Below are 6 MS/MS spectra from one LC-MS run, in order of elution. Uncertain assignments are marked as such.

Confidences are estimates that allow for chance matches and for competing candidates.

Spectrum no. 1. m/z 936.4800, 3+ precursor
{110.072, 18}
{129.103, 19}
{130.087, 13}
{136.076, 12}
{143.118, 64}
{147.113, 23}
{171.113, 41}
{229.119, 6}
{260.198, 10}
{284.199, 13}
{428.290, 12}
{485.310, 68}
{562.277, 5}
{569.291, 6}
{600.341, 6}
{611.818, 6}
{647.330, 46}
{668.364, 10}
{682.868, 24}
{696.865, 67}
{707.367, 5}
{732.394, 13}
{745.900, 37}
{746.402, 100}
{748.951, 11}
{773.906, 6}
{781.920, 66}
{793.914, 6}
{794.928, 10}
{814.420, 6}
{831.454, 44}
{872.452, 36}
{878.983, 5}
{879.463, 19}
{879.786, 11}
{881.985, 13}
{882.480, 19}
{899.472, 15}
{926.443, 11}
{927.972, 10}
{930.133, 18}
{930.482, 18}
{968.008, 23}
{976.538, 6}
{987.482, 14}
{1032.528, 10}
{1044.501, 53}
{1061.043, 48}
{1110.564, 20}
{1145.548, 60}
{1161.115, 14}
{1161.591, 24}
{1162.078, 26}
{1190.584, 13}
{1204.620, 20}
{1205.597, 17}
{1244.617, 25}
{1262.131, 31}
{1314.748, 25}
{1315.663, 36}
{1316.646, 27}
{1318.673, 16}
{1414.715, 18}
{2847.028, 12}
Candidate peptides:
1) GIIDSTVGEHRQVVAVTGDGTNDGPALK isolated at M+1 (prob. 90%)
Molecular formula: C118H196N36O43 | Species: Homo sapiens
Ion assignments:
{110.072, 18} = immonium H
{129.103, 19} = y1-H2O
{130.087, 13} = y1-NH3
{136.076, 12} = none
{143.118, 64} = a2
{147.113, 23} = y1
{171.113, 41} = b2
{229.119, 6} = internal ID
{260.198, 10} = y2
{284.199, 13} = b3
{428.290, 12} = y4
{485.310, 68} = y5
{562.277, 5} = none
{569.291, 6} = b6-H2O
{600.341, 6} = y6
{611.818, 6} = none
{647.330, 46} = b12^2+
{668.364, 10} = b7-H2O
{682.868, 24} = none
{696.865, 67} = b13^2+
{707.367, 5} = none
{732.394, 13} = none
{745.900, 37} = none
{746.402, 100} = b14^2+
{748.951, 11} = none
{773.906, 6} = none
{781.920, 66} = b15^2+
{793.914, 6} = none
{794.928, 10} = none
{814.420, 6} = none
{831.454, 44} = b16^2+
{872.452, 36} = b9
{878.983, 5} = none
{879.463, 19} = none
{879.786, 11} = none
{881.985, 13} = b17^2+
{882.480, 19} = b17^2+ isotope
{899.472, 15} = y18^2+
{926.443, 11} = none
{927.972, 10} = none
{930.133, 18} = none
{930.482, 18} = parent-NH3^3+
{968.008, 23} = b19^2+
{976.538, 6} = none
{987.482, 14} = y10
{1032.528, 10} = y20^2+
{1044.501, 53} = y11
{1061.043, 48} = y21^2+
{1110.564, 20} = y22^2+
{1145.548, 60} = y12
{1161.115, 14} = y23^2+
{1161.591, 24} = b23^2+
{1162.078, 26} = none
{1190.584, 13} = none
{1204.620, 20} = y24^2+
{1205.597, 17} = none
{1244.617, 25} = y13
{1262.131, 31} = y25^2+
{1314.748, 25} = none
{1315.663, 36} = y14
{1316.646, 27} = none
{1318.673, 16} = y26^2+
{1414.715, 18} = y15
{2847.028, 12} = none

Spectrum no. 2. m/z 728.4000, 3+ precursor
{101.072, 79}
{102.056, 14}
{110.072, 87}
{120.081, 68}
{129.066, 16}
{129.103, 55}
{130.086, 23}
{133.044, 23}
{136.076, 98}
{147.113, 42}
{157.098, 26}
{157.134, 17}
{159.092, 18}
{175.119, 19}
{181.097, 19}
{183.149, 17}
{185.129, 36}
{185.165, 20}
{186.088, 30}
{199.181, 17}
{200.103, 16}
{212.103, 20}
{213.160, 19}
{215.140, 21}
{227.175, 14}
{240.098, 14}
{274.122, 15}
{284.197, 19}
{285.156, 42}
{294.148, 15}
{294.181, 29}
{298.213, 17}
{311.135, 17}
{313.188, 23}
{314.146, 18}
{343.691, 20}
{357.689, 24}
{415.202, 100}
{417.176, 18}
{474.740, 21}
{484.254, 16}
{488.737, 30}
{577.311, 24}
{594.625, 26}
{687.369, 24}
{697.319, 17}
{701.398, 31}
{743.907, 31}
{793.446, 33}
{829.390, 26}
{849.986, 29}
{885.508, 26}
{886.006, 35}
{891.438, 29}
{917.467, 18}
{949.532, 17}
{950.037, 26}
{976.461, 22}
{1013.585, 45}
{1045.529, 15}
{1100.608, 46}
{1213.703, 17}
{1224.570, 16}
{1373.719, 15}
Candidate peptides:
1) VGQQAIVLC(cam)ISPSKPNPVFK isolated at M+1 (prob. 70%)
2) VGQQ(deam)AIVLC(cam)ISPSKPNPVFK (prob. 20%)
The 1 Da shift has two readings: isotope or deamidation.
Species: Homo sapiens
Ion assignments, taking the likeliest candidate:
{101.072, 79} = immonium Q
{102.056, 14} = none
{110.072, 87} = none
{120.081, 68} = immonium F
{129.066, 16} = none
{129.103, 55} = a2
{130.086, 23} = y1-NH3
{133.044, 23} = immonium C(cam)
{136.076, 98} = none
{147.113, 42} = y1
{157.098, 26} = b2
{157.134, 17} = none
{159.092, 18} = none
{175.119, 19} = none
{181.097, 19} = none
{183.149, 17} = none
{185.129, 36} = none
{185.165, 20} = none
{186.088, 30} = none
{199.181, 17} = none
{200.103, 16} = none
{212.103, 20} = none
{213.160, 19} = none
{215.140, 21} = none
{227.175, 14} = none
{240.098, 14} = none
{274.122, 15} = none
{284.197, 19} = internal AIV
{285.156, 42} = b3
{294.148, 15} = none
{294.181, 29} = y2
{298.213, 17} = none
{311.135, 17} = none
{313.188, 23} = internal QAI
{314.146, 18} = internal GQQ
{343.691, 20} = none
{357.689, 24} = none
{415.202, 100} = none
{417.176, 18} = none
{474.740, 21} = none
{484.254, 16} = b5
{488.737, 30} = none
{577.311, 24} = none
{594.625, 26} = none
{687.369, 24} = y12^2+
{697.319, 17} = none
{701.398, 31} = y6
{743.907, 31} = y13^2+
{793.446, 33} = y14^2+
{829.390, 26} = none
{849.986, 29} = y15^2+
{885.508, 26} = y16^2+
{886.006, 35} = y16^2+ isotope
{891.438, 29} = none
{917.467, 18} = none
{949.532, 17} = y17^2+
{950.037, 26} = y17^2+ isotope
{976.461, 22} = none
{1013.585, 45} = y9
{1045.529, 15} = none
{1100.608, 46} = y10
{1213.703, 17} = y11
{1224.570, 16} = none
{1373.719, 15} = y12

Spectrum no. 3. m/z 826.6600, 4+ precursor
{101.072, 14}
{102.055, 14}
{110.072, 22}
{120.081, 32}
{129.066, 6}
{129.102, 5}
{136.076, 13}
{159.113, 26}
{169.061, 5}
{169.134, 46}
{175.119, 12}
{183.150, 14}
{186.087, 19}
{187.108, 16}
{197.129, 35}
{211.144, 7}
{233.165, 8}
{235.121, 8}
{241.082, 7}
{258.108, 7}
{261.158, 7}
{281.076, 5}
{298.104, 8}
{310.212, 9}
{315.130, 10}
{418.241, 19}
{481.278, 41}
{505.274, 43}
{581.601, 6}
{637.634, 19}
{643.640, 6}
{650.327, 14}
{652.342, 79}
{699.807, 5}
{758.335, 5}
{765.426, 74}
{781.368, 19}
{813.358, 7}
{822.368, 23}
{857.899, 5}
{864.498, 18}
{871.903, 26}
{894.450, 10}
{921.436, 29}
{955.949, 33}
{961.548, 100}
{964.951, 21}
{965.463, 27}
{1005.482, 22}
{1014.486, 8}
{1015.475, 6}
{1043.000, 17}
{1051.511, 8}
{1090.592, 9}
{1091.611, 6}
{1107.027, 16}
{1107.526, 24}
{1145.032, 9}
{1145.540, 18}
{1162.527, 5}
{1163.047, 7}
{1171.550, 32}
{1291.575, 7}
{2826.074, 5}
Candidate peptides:
1) PISQYEHC(cam)YLHSQVVSVGQEPVLFSGSVR isolated at M+1 (prob. 90%)
Molecular formula: C147H224N40O45S | Species: Homo sapiens
Ion assignments:
{101.072, 14} = immonium Q
{102.055, 14} = immonium E
{110.072, 22} = immonium H
{120.081, 32} = immonium F
{129.066, 6} = none
{129.102, 5} = none
{136.076, 13} = immonium Y
{159.113, 26} = internal VS-CO
{169.061, 5} = none
{169.134, 46} = internal PV-CO
{175.119, 12} = y1
{183.150, 14} = a2
{186.087, 19} = internal GQ
{187.108, 16} = internal VS
{197.129, 35} = internal PV
{211.144, 7} = b2
{233.165, 8} = internal LF-CO
{235.121, 8} = none
{241.082, 7} = none
{258.108, 7} = internal QE
{261.158, 7} = internal LF
{281.076, 5} = none
{298.104, 8} = none
{310.212, 9} = internal PVL
{315.130, 10} = internal GQE
{418.241, 19} = y4
{481.278, 41} = y9^2+
{505.274, 43} = y5
{581.601, 6} = b14^3+
{637.634, 19} = none
{643.640, 6} = b16^3+
{650.327, 14} = none
{652.342, 79} = y6
{699.807, 5} = none
{758.335, 5} = b12^2+
{765.426, 74} = y7
{781.368, 19} = b20^3+
{813.358, 7} = b13-H2O^2+
{822.368, 23} = b13^2+
{857.899, 5} = none
{864.498, 18} = y8
{871.903, 26} = b14^2+
{894.450, 10} = none
{921.436, 29} = b15^2+
{955.949, 33} = b16-H2O^2+
{961.548, 100} = y9
{964.951, 21} = b16^2+
{965.463, 27} = none
{1005.482, 22} = b17-H2O^2+
{1014.486, 8} = b17^2+
{1015.475, 6} = none
{1043.000, 17} = b18^2+
{1051.511, 8} = none
{1090.592, 9} = y10
{1091.611, 6} = none
{1107.027, 16} = b19^2+
{1107.526, 24} = b19^2+ isotope
{1145.032, 9} = none
{1145.540, 18} = none
{1162.527, 5} = none
{1163.047, 7} = none
{1171.550, 32} = b20^2+
{1291.575, 7} = b10
{2826.074, 5} = none

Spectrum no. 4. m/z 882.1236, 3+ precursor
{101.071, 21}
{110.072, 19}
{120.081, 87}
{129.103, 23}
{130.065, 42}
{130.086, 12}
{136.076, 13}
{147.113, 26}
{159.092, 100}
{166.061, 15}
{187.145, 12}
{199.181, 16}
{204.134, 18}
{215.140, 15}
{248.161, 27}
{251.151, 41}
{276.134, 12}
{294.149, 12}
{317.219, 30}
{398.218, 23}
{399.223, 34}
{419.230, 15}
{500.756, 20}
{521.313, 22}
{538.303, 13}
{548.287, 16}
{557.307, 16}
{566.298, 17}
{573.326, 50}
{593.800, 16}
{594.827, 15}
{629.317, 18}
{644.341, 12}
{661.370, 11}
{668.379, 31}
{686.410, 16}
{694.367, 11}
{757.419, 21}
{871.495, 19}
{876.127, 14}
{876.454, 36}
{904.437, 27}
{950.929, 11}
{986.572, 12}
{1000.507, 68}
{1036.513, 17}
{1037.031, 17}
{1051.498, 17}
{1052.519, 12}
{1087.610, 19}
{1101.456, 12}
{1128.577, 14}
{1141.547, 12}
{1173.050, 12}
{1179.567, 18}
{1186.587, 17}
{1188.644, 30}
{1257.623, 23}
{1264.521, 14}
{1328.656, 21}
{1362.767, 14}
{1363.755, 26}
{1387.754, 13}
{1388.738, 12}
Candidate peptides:
1) RSALQ(deam)SINEWAAQTTDGKLPEVTK (prob. 99%)
Molecular formula: C114H186N32O40 | Species: Homo sapiens
Ion assignments:
{101.071, 21} = immonium Q
{110.072, 19} = none
{120.081, 87} = none
{129.103, 23} = y1-H2O
{130.065, 42} = none
{130.086, 12} = y1-NH3
{136.076, 13} = none
{147.113, 26} = y1
{159.092, 100} = immonium W
{166.061, 15} = none
{187.145, 12} = none
{199.181, 16} = none
{204.134, 18} = none
{215.140, 15} = none
{248.161, 27} = y2
{251.151, 41} = none
{276.134, 12} = none
{294.149, 12} = none
{317.219, 30} = none
{398.218, 23} = none
{399.223, 34} = none
{419.230, 15} = none
{500.756, 20} = b9^2+
{521.313, 22} = none
{538.303, 13} = none
{548.287, 16} = none
{557.307, 16} = b5
{566.298, 17} = none
{573.326, 50} = y5
{593.800, 16} = b10^2+
{594.827, 15} = y11^2+
{629.317, 18} = b11^2+
{644.341, 12} = b6
{661.370, 11} = none
{668.379, 31} = none
{686.410, 16} = y6
{694.367, 11} = y13^2+
{757.419, 21} = b7
{871.495, 19} = none
{876.127, 14} = parent-H2O^3+
{876.454, 36} = parent-NH3^3+
{904.437, 27} = none
{950.929, 11} = none
{986.572, 12} = none
{1000.507, 68} = b9
{1036.513, 17} = b19^2+
{1037.031, 17} = none
{1051.498, 17} = none
{1052.519, 12} = none
{1087.610, 19} = y10
{1101.456, 12} = none
{1128.577, 14} = none
{1141.547, 12} = none
{1173.050, 12} = none
{1179.567, 18} = none
{1186.587, 17} = b10
{1188.644, 30} = y11
{1257.623, 23} = b11
{1264.521, 14} = none
{1328.656, 21} = b12
{1362.767, 14} = none
{1363.755, 26} = none
{1387.754, 13} = y13
{1388.738, 12} = none

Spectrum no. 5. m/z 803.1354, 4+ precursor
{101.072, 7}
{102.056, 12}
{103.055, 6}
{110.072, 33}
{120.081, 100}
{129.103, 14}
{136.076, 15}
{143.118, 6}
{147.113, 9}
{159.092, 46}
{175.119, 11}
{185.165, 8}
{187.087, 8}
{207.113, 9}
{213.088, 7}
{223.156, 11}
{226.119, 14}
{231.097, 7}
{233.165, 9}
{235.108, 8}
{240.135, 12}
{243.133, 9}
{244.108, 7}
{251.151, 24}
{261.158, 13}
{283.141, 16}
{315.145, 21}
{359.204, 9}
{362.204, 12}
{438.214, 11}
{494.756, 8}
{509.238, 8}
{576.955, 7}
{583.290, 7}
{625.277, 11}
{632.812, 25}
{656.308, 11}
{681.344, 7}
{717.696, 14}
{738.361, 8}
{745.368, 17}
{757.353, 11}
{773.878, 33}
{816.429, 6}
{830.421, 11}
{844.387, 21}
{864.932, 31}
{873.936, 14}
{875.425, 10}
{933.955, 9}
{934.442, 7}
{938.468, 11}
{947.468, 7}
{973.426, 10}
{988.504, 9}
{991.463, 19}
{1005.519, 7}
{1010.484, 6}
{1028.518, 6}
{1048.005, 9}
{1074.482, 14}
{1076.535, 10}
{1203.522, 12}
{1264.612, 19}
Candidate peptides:
1) HLQMDIHIFEPQGISFLETESTFM(ox)TNQ (prob. 90%)
Molecular formula: C142H213N35O46S2 | Species: Homo sapiens
Ion assignments:
{101.072, 7} = immonium Q
{102.056, 12} = immonium E
{103.055, 6} = none
{110.072, 33} = immonium H
{120.081, 100} = immonium F
{129.103, 14} = none
{136.076, 15} = none
{143.118, 6} = none
{147.113, 9} = none
{159.092, 46} = none
{175.119, 11} = none
{185.165, 8} = none
{187.087, 8} = none
{207.113, 9} = internal SF-CO
{213.088, 7} = internal ET-H2O
{223.156, 11} = a2
{226.119, 14} = internal PQ
{231.097, 7} = internal ET
{233.165, 9} = internal IF-CO
{235.108, 8} = internal SF
{240.135, 12} = none
{243.133, 9} = internal LE
{244.108, 7} = none
{251.151, 24} = b2
{261.158, 13} = internal IF
{283.141, 16} = internal PQG
{315.145, 21} = none
{359.204, 9} = none
{362.204, 12} = none
{438.214, 11} = b7^2+
{494.756, 8} = b8^2+
{509.238, 8} = none
{576.955, 7} = none
{583.290, 7} = none
{625.277, 11} = b5
{632.812, 25} = b10^2+
{656.308, 11} = none
{681.344, 7} = b11^2+
{717.696, 14} = none
{738.361, 8} = b6
{745.368, 17} = b12^2+
{757.353, 11} = none
{773.878, 33} = b13^2+
{816.429, 6} = none
{830.421, 11} = b14^2+
{844.387, 21} = none
{864.932, 31} = b15-H2O^2+
{873.936, 14} = b15^2+
{875.425, 10} = b7
{933.955, 9} = none
{934.442, 7} = none
{938.468, 11} = b16-H2O^2+
{947.468, 7} = b16^2+
{973.426, 10} = none
{988.504, 9} = b8
{991.463, 19} = none
{1005.519, 7} = none
{1010.484, 6} = none
{1028.518, 6} = none
{1048.005, 9} = none
{1074.482, 14} = none
{1076.535, 10} = none
{1203.522, 12} = none
{1264.612, 19} = b10

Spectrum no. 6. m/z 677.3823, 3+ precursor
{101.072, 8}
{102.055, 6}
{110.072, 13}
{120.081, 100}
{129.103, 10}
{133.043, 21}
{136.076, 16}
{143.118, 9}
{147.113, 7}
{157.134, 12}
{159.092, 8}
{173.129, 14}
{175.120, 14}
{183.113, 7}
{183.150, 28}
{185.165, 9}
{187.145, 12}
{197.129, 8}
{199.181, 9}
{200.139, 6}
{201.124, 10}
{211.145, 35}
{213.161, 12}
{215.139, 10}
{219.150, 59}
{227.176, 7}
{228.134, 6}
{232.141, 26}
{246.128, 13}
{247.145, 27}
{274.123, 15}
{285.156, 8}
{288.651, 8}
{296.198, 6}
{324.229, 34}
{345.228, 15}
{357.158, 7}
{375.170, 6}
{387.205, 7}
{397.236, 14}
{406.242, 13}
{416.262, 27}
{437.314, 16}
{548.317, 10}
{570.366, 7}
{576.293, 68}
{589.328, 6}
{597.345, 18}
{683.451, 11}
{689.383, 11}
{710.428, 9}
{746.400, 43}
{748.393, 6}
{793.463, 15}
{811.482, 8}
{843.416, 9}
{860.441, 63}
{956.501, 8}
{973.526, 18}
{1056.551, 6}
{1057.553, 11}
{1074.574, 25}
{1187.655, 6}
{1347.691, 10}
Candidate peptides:
1) VFPLLLC(cam)ITLNGLC(cam)ALGR (prob. 99%)
Molecular formula: C92H156N24O23S2 | Species: Homo sapiens
Ion assignments:
{101.072, 8} = none
{102.055, 6} = none
{110.072, 13} = none
{120.081, 100} = immonium F
{129.103, 10} = none
{133.043, 21} = immonium C(cam)
{136.076, 16} = none
{143.118, 9} = none
{147.113, 7} = none
{157.134, 12} = none
{159.092, 8} = none
{173.129, 14} = none
{175.120, 14} = y1
{183.113, 7} = none
{183.150, 28} = internal PL-CO
{185.165, 9} = none
{187.145, 12} = internal IT-CO
{197.129, 8} = internal IT-H2O
{199.181, 9} = internal LL-CO
{200.139, 6} = internal LN-CO
{201.124, 10} = none
{211.145, 35} = internal PL
{213.161, 12} = none
{215.139, 10} = internal IT
{219.150, 59} = a2
{227.176, 7} = internal LL
{228.134, 6} = internal LN
{232.141, 26} = y2
{246.128, 13} = internal LC(cam)-CO
{247.145, 27} = b2
{274.123, 15} = internal LC(cam)
{285.156, 8} = internal LNG
{288.651, 8} = y5^2+
{296.198, 6} = none
{324.229, 34} = internal PLL
{345.228, 15} = y3
{357.158, 7} = internal C(cam)IT-H2O
{375.170, 6} = internal C(cam)IT
{387.205, 7} = internal LLC(cam)
{397.236, 14} = none
{406.242, 13} = none
{416.262, 27} = y4
{437.314, 16} = internal PLLL
{548.317, 10} = none
{570.366, 7} = b5
{576.293, 68} = y5
{589.328, 6} = none
{597.345, 18} = internal PLLLC(cam)
{683.451, 11} = b6
{689.383, 11} = y6
{710.428, 9} = internal PLLLC(cam)I
{746.400, 43} = y7
{748.393, 6} = none
{793.463, 15} = none
{811.482, 8} = none
{843.416, 9} = y8-NH3
{860.441, 63} = y8
{956.501, 8} = y9-NH3
{973.526, 18} = y9
{1056.551, 6} = none
{1057.553, 11} = y10-NH3
{1074.574, 25} = y10
{1187.655, 6} = y11
{1347.691, 10} = y12

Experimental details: The sample comes from Homo sapiens. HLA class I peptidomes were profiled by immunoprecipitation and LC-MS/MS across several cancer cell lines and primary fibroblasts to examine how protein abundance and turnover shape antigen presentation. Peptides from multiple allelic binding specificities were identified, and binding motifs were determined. Experimental condition: material: cells; extract: HLA class I bound peptides (immunoprecipitation); fraction: SCX fraction 3. Fragment ions were generated by HCD.